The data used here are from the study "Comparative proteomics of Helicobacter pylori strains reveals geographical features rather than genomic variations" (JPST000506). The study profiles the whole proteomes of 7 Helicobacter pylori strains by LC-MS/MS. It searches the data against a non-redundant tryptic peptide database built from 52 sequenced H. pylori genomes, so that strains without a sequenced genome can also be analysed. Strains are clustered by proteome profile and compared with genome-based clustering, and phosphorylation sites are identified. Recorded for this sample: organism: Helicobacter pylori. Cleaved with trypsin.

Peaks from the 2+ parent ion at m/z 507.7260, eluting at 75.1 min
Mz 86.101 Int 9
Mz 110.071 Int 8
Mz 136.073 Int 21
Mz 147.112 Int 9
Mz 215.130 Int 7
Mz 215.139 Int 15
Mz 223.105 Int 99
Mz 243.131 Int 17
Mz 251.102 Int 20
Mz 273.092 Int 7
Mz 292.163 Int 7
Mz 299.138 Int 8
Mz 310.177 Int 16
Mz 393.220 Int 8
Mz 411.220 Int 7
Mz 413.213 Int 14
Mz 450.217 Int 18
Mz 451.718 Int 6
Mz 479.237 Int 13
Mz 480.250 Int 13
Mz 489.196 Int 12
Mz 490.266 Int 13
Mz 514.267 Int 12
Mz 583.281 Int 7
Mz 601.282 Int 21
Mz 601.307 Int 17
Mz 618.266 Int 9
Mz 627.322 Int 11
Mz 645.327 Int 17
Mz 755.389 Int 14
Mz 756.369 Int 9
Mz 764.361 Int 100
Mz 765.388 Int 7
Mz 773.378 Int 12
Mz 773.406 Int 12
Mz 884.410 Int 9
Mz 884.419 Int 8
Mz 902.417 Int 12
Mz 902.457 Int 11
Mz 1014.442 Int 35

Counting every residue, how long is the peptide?
A total of 8 residues.

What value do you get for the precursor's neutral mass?
1013.437 Da, calculated as (m/z − 1.00728) × 2.

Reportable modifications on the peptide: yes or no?
No reportable modification.

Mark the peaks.
y1 +K = 147.11 | y3 +HE = 413.21 | y4 +T = 514.27 | y6 +YS = 764.36 | b2 +SY = 251.10 | y5-H2O = 583.28 | a2 = 223.11 | Imm-H = 110.07 | Imm-Y = 136.07

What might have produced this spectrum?
- SYYSTHEK | 0.95

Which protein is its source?
Glycosyltransferase family 25 protein (HGK51_03035, A0ABD7CCV5, Helicobacter pylori), residues 195 to 202 (not unique: other genes encoding it, 4).

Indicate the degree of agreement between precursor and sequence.
Calculated m/z: 507.7300; error: -7.9 ppm.